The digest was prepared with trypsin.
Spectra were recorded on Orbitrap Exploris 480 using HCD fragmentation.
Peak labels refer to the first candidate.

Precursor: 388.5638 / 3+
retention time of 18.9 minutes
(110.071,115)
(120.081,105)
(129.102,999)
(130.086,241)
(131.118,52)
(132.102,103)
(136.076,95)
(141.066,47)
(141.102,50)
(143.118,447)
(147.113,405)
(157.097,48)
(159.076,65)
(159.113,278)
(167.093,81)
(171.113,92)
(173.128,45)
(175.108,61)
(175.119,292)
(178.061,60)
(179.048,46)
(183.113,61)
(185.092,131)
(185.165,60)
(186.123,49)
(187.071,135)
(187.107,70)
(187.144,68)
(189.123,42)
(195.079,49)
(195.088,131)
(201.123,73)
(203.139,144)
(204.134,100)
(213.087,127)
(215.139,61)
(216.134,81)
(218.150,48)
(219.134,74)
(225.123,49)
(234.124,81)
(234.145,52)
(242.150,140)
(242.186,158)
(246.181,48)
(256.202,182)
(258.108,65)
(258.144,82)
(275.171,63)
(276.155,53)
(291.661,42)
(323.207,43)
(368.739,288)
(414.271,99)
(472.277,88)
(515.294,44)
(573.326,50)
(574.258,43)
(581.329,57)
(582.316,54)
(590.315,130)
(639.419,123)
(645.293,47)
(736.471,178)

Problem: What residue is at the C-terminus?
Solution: Lysine, symbol K.

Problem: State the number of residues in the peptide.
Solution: The peptide is 11 residues long.

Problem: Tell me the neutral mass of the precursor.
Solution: The neutral mass is 1162.670 Da, from (m/z − 1.00728) × 3.

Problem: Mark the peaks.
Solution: y1 +K (147.113); y2 +A (218.150); y3^2+ +V (159.113); y4 +P (414.271); y6 +PK (639.419); y7 +P (736.471); y7^2+ (368.739); b2 +SK (216.134); b3^2+ +P (157.097); y1-H2O (129.102); y1-NH3 (130.086); y2-NH3 (201.123); internal PPK (323.207)

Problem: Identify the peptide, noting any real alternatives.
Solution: SKPDPPKPVAK
Match probability: 99%

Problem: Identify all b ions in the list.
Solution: b2 and b3.

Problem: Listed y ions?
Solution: y1, y2, y3, y4, y6 and y7.